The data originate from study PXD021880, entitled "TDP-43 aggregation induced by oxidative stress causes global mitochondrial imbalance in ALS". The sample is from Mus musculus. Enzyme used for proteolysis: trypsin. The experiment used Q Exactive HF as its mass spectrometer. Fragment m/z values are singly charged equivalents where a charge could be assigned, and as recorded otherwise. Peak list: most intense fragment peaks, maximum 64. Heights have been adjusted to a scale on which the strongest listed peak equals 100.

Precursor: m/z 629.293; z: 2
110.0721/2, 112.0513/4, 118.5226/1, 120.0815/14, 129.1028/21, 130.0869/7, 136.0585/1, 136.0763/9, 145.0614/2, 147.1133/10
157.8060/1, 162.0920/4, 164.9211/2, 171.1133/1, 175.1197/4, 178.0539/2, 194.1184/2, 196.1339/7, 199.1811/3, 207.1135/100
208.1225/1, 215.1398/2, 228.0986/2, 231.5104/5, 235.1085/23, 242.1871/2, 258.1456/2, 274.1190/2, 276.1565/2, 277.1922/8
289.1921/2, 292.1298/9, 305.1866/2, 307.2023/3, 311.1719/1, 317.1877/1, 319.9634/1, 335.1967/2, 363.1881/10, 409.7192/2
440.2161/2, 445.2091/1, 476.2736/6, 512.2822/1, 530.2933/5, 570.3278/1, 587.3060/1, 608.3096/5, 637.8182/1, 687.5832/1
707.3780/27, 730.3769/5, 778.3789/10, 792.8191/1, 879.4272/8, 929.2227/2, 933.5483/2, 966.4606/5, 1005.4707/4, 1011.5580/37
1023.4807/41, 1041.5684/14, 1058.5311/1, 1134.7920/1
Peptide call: SFGSTC[Propionamide]QLSEK [75%]; alternatively other [25%]
Assignments: 207.1135: a2, 1023.4807: y9, 235.1085: b2, 129.1028: y1-H2O, 120.0815: imm F, 147.1133: y1, 778.3789: y6, 363.1881: y3, 292.1298: b3, 879.4272: y7, 130.0869: y1-NH3, 476.2736: y4, 966.4606: y8, 1005.4707: y9-H2O, 440.2161: y7 2+, 276.1565: y2, 258.1456: y2-H2O, 145.0614: internal GS, 274.1190: b3-H2O, 587.3060: y5-NH3